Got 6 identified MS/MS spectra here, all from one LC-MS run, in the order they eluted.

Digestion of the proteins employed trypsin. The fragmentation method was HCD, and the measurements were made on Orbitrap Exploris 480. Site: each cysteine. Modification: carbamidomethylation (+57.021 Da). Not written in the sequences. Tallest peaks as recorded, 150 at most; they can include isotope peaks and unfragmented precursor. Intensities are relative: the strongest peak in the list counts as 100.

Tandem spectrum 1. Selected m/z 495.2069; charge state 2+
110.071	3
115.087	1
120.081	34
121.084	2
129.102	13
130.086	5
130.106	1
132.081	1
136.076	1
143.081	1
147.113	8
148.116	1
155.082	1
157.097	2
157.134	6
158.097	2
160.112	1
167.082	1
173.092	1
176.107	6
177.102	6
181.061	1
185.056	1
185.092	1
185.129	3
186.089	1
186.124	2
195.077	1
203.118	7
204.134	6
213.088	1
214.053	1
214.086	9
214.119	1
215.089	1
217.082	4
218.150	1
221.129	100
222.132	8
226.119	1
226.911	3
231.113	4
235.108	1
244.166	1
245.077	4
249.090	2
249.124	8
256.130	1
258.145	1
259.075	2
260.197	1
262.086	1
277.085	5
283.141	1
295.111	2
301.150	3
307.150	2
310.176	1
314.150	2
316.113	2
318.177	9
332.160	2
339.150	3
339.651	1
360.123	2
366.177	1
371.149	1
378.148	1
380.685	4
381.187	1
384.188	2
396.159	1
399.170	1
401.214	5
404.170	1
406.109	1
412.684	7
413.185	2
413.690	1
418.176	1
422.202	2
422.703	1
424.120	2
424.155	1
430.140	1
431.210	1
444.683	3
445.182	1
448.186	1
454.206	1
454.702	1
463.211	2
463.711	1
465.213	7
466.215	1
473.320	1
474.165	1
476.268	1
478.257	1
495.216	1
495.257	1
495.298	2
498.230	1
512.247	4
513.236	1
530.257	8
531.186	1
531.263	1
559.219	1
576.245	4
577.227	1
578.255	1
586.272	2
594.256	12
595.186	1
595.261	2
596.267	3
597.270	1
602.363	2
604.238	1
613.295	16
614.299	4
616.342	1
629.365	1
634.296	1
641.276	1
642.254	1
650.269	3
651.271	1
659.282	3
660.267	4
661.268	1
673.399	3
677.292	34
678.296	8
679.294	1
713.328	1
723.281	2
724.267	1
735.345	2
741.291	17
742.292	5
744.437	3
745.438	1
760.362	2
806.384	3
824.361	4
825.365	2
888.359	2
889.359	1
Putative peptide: TFM(ox)EM(ox)NGK
Assignment confidence: 99%
Peak labels: 147.11 y1, 204.13 y2, 318.18 y3, 465.21 y4, 594.26 y5, 741.29 y6, 371.15 y6²⁺, 888.36 y7, 444.68 y7²⁺, 249.12 b2, 396.16 b3, 129.10 y1-H2O, 130.09 y1-NH3, 186.12 y2-H2O, 301.15 y3-NH3, 401.21 y4-CH4SO, 448.19 y4-NH3, 530.26 y5-CH4SO, 576.25 y5-H2O, 577.23 y5-NH3, 677.29 y6-CH4SO, 723.28 y6-H2O, 724.27 y6-NH3, 339.15 y6-CH4SO²⁺, 824.36 y7-CH4SO, 412.68 y7-CH4SO²⁺, 231.11 b2-H2O, 332.16 b3-CH4SO, 378.15 b3-H2O, 221.13 a2, 463.21 p-CH4SO²⁺, 249.09 internal M(ox)E-CO, 259.08 internal M(ox)E-H2O, 262.09 internal M(ox)N, 277.09 internal M(ox)E, 295.11 internal FM(ox), 406.11 internal M(ox)EM(ox)-H2O, 424.12 internal M(ox)EM(ox), 424.16 internal FM(ox)E, 120.08 immonium F, 121.08 immonium F iso1, 130.11 y1-H2O iso1, 148.12 y1 iso1, 222.13 a2 iso1, 339.65 y6-CH4SO²⁺ iso1, 413.19 y7-CH4SO²⁺ iso1, 413.69 y7-CH4SO²⁺ iso2, 445.18 y7²⁺ iso1, 463.71 p-CH4SO²⁺ iso1, 466.22 y4 iso1, 531.26 y5-CH4SO iso1, 595.26 y5 iso1, 678.30 y6-CH4SO iso1, 679.29 y6-CH4SO iso2, 742.29 y6 iso1, 825.37 y7-CH4SO iso1, 889.36 y7 iso1

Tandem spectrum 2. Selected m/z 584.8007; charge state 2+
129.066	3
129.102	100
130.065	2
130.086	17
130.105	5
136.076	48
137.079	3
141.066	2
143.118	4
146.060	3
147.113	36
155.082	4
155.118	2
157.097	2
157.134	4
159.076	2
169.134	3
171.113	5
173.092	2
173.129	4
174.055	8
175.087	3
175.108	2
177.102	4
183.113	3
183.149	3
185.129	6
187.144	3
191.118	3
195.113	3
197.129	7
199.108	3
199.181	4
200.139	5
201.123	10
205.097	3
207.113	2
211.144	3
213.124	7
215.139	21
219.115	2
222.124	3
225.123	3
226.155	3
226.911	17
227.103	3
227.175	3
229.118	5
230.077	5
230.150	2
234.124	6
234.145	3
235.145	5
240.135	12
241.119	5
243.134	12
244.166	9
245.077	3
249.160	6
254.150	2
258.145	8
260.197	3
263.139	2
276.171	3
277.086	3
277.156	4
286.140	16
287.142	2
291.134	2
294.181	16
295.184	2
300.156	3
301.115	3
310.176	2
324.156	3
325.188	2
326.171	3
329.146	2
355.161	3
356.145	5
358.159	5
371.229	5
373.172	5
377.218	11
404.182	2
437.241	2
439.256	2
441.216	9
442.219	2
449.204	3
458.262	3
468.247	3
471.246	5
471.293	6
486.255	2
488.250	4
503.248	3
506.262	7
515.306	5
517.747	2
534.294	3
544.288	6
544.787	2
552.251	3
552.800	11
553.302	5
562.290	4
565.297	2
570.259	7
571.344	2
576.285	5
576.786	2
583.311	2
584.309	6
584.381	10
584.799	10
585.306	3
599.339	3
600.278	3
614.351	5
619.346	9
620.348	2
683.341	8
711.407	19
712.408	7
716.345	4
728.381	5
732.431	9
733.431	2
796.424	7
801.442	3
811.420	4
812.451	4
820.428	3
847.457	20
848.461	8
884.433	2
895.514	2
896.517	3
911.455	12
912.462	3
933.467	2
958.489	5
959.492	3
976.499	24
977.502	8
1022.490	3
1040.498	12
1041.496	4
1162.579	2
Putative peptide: KEDLLEM(ox)FK
Assignment confidence: 99%
Peak labels: 147.11 y1, 294.18 y2, 441.22 y3, 570.26 y4, 683.34 y5, 796.42 y6, 911.46 y7, 1040.50 y8, 258.15 b2, 373.17 b3, 486.26 b4, 599.34 b5, 728.38 b6, 1022.49 b8, 129.10 y1-H2O, 130.09 y1-NH3, 276.17 y2-H2O, 277.16 y2-NH3, 377.22 y3-CH4SO, 506.26 y4-CH4SO, 552.25 y4-H2O, 619.35 y5-CH4SO, 732.43 y6-CH4SO, 847.46 y7-CH4SO, 976.50 y8-CH4SO, 240.14 b2-H2O, 241.12 b2-NH3, 355.16 b3-H2O, 356.15 b3-NH3, 468.25 b4-H2O, 811.42 b7-CH4SO, 958.49 b8-CH4SO, 230.15 a2, 458.26 a4, 571.34 a5, 552.80 p-CH4SO²⁺, 576.29 p-NH3²⁺, 584.80 p²⁺, 358.16 internal EDL, 471.25 internal EDLL, 130.11 y1-H2O iso1, 295.18 y2 iso1, 442.22 y3 iso1, 553.30 p-CH4SO²⁺ iso1, 576.79 p-NH3²⁺ iso1, 585.31 p²⁺ iso1, 620.35 y5-CH4SO iso1, 733.43 y6-CH4SO iso1, 848.46 y7-CH4SO iso1, 912.46 y7 iso1, 959.49 b8-CH4SO iso1, 977.50 y8-CH4SO iso1, 1041.50 y8 iso1

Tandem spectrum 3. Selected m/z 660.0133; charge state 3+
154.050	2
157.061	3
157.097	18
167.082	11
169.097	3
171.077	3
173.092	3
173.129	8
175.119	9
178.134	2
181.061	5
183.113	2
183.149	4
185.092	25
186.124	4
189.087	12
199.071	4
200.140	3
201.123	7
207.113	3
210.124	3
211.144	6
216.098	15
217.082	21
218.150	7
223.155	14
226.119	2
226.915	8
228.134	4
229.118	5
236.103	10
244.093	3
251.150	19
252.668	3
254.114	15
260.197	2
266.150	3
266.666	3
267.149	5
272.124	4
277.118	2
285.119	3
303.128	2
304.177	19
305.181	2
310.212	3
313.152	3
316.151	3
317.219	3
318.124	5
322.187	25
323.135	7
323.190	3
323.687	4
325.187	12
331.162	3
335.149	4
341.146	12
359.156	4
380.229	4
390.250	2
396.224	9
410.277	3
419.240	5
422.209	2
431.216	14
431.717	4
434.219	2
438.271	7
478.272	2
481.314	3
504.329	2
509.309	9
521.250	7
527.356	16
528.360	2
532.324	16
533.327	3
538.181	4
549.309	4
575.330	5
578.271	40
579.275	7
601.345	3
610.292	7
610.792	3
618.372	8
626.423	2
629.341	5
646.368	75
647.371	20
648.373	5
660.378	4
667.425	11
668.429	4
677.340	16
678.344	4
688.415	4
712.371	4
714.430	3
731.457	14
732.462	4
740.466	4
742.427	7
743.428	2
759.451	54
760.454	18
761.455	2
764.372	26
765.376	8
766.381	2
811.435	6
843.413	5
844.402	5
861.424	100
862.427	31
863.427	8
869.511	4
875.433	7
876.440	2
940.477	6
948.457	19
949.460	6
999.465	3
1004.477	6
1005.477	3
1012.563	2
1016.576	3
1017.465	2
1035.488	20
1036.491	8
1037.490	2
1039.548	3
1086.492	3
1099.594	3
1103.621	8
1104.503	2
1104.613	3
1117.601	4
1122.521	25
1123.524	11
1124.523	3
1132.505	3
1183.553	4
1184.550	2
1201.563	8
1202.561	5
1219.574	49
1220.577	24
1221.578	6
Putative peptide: HIAPLNLPSSSPSVGSVCR
Assignment confidence: 99%
Peak labels: 175.12 y1, 335.15 y2, 434.22 y3, 521.25 y4, 578.27 y5, 677.34 y6, 764.37 y7, 861.42 y8, 431.22 y8²⁺, 948.46 y9, 1035.49 y10, 1122.52 y11, 1219.57 y12, 610.29 y12²⁺, 251.15 b2, 322.19 b3, 419.24 b4, 210.12 b4²⁺, 532.32 b5, 266.67 b5²⁺, 646.37 b6, 323.69 b6²⁺, 759.45 b7, 380.23 b7²⁺, 1117.60 b11, 318.12 y2-NH3, 843.41 y8-H2O, 844.40 y8-NH3, 422.21 y8-H2O²⁺, 1104.50 y11-H2O, 1201.56 y12-H2O, 304.18 b3-H2O, 629.34 b6-NH3, 742.43 b7-NH3, 1012.56 b10-H2O, 1099.59 b11-H2O, 223.16 a2, 504.33 a5, 618.37 a6, 731.46 a7, 157.10 internal VG, 167.08 internal PS-H2O, 169.10 internal AP, 183.15 internal PL-CO, 185.09 internal PS, 200.14 internal LN-CO, 211.14 internal PL, 228.13 internal LN, 254.11 internal PSS-H2O, 272.12 internal PSS, 325.19 internal PLN, 331.16 internal SVGS, 359.16 internal PSSS, 396.22 internal APLN, 438.27 internal PLNL, 305.18 b3-H2O iso1, 323.19 b3 iso1, 431.72 y8²⁺ iso1, 533.33 b5 iso1, 579.28 y5 iso1, 610.79 y12²⁺ iso1, 647.37 b6 iso1, 648.37 b6 iso2, 678.34 y6 iso1, 732.46 a7 iso1, 743.43 b7-NH3 iso1, 760.45 b7 iso1, 761.46 b7 iso2, 765.38 y7 iso1, 766.38 y7 iso2, 862.43 y8 iso1, 863.43 y8 iso2, 949.46 y9 iso1, 1036.49 y10 iso1, 1037.49 y10 iso2, 1123.52 y11 iso1, 1124.52 y11 iso2, 1202.56 y12-H2O iso1, 1220.58 y12 iso1, 1221.58 y12 iso2

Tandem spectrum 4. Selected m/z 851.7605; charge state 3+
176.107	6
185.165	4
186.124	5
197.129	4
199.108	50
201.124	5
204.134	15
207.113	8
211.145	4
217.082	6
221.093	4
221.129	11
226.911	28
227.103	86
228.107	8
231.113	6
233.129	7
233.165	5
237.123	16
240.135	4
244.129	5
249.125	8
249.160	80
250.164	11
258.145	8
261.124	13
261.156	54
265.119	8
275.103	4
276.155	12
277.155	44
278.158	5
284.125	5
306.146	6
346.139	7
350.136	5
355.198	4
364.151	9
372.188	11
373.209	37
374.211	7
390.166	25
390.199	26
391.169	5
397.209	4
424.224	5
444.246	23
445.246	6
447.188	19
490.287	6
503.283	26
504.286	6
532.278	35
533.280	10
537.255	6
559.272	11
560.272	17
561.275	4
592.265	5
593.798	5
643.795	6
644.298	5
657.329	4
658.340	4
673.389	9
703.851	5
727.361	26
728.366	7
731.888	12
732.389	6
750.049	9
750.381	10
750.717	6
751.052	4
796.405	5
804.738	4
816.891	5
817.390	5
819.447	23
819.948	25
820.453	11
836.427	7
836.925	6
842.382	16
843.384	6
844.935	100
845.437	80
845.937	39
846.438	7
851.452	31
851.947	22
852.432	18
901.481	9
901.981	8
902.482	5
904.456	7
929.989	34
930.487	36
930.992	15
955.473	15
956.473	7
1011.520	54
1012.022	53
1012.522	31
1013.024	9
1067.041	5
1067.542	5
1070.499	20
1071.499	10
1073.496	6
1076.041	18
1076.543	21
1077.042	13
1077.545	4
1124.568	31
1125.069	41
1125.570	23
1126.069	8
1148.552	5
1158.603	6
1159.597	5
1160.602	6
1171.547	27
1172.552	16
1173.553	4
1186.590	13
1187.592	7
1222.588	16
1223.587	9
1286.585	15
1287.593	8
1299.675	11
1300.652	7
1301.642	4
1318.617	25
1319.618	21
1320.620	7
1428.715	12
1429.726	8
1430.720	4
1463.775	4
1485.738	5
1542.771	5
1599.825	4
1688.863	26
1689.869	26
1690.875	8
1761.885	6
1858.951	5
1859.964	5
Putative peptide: AAYPEYGLPETSRTLCAGILEGGK
Assignment confidence: 99%
Peak labels: 204.13 y2, 261.16 y3, 390.20 y4, 503.28 y5, 673.39 y7, 904.46 y9, 731.89 y14²⁺, 796.41 y15²⁺, 1688.86 y16, 844.94 y16²⁺, 901.48 y17²⁺, 929.99 y18²⁺, 1011.52 y19²⁺, 1076.04 y20²⁺, 1124.57 y21²⁺, 750.05 y21³⁺, 306.15 b3, 186.12 y2-H2O, 244.13 y3-NH3, 372.19 y4-H2O, 836.43 y16-NH3²⁺, 1067.04 y20-H2O²⁺, 1073.50 b10-H2O, 816.89 b15-NH3²⁺, 350.14 internal EYG, 390.17 internal YPE, 397.21 internal GLPE, 447.19 internal PEYG, 560.27 internal PEYGL, 657.33 internal PEYGLP, 391.17 internal YPE iso1, 504.29 y5 iso1, 561.28 internal PEYGL iso1, 732.39 y14²⁺ iso1, 750.38 y21³⁺ iso1, 750.72 y21³⁺ iso2, 751.05 y21³⁺ iso3, 817.39 b15-NH3²⁺ iso1, 836.93 y16-NH3²⁺ iso1, 845.44 y16²⁺ iso1, 845.94 y16²⁺ iso2, 846.44 y16²⁺ iso3, 901.98 y17²⁺ iso1, 902.48 y17²⁺ iso2, 930.49 y18²⁺ iso1, 930.99 y18²⁺ iso2, 1012.02 y19²⁺ iso1, 1012.52 y19²⁺ iso2, 1013.02 y19²⁺ iso3, 1067.54 y20-H2O²⁺ iso1, 1076.54 y20²⁺ iso1, 1077.04 y20²⁺ iso2, 1077.55 y20²⁺ iso3, 1125.07 y21²⁺ iso1, 1125.57 y21²⁺ iso2, 1126.07 y21²⁺ iso3, 1689.87 y16 iso1, 1690.88 y16 iso2

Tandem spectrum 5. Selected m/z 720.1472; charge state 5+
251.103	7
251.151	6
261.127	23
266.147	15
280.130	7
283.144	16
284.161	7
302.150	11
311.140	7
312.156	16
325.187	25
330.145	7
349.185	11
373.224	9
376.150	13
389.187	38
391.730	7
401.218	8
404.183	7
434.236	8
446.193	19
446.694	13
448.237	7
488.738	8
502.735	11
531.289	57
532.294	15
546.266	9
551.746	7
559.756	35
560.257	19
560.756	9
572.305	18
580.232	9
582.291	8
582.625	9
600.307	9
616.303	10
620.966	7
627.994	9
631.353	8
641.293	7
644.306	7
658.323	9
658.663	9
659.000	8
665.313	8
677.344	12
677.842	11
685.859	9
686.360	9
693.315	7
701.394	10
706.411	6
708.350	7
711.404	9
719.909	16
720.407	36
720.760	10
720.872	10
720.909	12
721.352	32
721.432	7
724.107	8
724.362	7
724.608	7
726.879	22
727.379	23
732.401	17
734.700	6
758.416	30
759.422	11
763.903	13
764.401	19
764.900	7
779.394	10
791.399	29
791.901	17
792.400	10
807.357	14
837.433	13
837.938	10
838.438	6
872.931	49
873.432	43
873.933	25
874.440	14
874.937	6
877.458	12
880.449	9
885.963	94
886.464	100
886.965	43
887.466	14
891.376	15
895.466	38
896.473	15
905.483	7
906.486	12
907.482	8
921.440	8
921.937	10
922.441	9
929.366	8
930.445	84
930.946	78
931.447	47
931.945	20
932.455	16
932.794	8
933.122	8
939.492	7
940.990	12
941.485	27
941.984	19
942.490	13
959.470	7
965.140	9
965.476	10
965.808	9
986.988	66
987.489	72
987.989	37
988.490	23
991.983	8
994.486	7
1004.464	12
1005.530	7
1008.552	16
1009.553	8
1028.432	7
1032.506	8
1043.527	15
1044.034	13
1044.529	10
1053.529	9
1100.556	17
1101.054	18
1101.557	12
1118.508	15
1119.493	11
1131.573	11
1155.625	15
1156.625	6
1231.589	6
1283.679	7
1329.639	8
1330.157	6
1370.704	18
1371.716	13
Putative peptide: ETYPDVPHCANINILDYEVCRAAHGGLPATSR
Assignment confidence: 90%
Peak labels: 434.24 y4, 531.29 y5, 266.15 y5²⁺, 701.39 y7, 758.42 y8, 895.47 y9, 448.24 y9²⁺, 677.34 y13²⁺, 726.88 y14²⁺, 791.40 y15²⁺, 872.93 y16²⁺, 582.29 y16³⁺, 930.45 y17²⁺, 986.99 y18²⁺, 658.32 y18³⁺, 1043.53 y19²⁺, 1100.56 y20²⁺, 1329.64 y24²⁺, 877.46 y9-H2O, 921.44 y17-H2O²⁺, 921.94 y17-NH3²⁺, 376.15 b3-H2O, 312.16 internal PDV, 325.19 internal GGLP, 546.27 internal PDVPH, 580.23 internal PHCAN, 693.32 internal PHCANI, 532.29 y5 iso1, 582.63 y16³⁺ iso1, 658.66 y18³⁺ iso1, 659.00 y18³⁺ iso2, 677.84 y13²⁺ iso1, 727.38 y14²⁺ iso1, 759.42 y8 iso1, 791.90 y15²⁺ iso1, 792.40 y15²⁺ iso2, 873.43 y16²⁺ iso1, 873.93 y16²⁺ iso2, 874.44 y16²⁺ iso3, 896.47 y9 iso1, 922.44 y17-NH3²⁺ iso1, 930.95 y17²⁺ iso1, 931.45 y17²⁺ iso2, 931.95 y17²⁺ iso3, 987.49 y18²⁺ iso1, 987.99 y18²⁺ iso2, 988.49 y18²⁺ iso3, 1044.03 y19²⁺ iso1, 1044.53 y19²⁺ iso2, 1101.05 y20²⁺ iso1, 1101.56 y20²⁺ iso2

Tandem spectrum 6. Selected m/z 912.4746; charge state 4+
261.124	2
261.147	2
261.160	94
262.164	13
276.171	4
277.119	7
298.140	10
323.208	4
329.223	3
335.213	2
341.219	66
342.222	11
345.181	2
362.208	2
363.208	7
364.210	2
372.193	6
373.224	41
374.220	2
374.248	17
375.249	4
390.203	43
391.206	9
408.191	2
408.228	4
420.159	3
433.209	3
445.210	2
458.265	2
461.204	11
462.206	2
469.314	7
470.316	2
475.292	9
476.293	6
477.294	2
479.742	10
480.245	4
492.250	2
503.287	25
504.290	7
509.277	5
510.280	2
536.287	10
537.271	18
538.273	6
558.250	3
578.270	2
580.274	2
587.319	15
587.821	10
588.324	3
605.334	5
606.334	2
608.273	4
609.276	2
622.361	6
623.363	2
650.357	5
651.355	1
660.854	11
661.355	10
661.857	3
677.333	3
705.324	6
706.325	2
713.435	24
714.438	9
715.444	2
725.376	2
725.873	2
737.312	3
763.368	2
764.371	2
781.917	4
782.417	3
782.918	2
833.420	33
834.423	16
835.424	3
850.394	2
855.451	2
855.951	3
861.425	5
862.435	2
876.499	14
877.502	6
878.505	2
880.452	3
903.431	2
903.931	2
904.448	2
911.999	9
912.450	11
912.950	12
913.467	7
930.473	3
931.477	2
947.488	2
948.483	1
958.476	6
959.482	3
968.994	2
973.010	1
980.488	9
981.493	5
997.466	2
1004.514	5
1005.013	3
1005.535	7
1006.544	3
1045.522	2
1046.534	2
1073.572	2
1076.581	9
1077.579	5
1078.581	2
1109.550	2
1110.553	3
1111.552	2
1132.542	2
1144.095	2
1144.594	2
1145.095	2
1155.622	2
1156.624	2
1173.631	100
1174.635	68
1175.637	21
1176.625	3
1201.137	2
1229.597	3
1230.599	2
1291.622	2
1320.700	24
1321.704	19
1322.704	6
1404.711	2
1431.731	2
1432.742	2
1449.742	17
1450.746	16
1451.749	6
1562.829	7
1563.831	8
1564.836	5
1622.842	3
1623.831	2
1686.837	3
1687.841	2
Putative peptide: DIM(ox)LIRLDSPVSNSEHIAPLSLPSSPPSVGSVCR
Assignment confidence: 90%
Peak labels: 261.12 y4²⁺, 578.27 y5, 677.33 y6, 861.43 y8, 958.48 y9, 479.74 y9²⁺, 1045.52 y10, 1132.54 y11, 1229.60 y12, 855.95 y17²⁺, 1073.57 b9, 1686.84 b15, 968.99 b17²⁺, 1004.51 b18²⁺, 1563.83 b30²⁺, 1622.84 y16-NH3, 903.43 b16-H2O²⁺, 1144.10 b21-H2O²⁺, 480.25 y9²⁺ iso1, 862.44 y8 iso1, 903.93 b16-H2O²⁺ iso1, 959.48 y9 iso1, 1005.01 b18²⁺ iso1, 1046.53 y10 iso1, 1144.59 b21-H2O²⁺ iso1, 1145.10 b21-H2O²⁺ iso2, 1230.60 y12 iso1, 1687.84 b15 iso1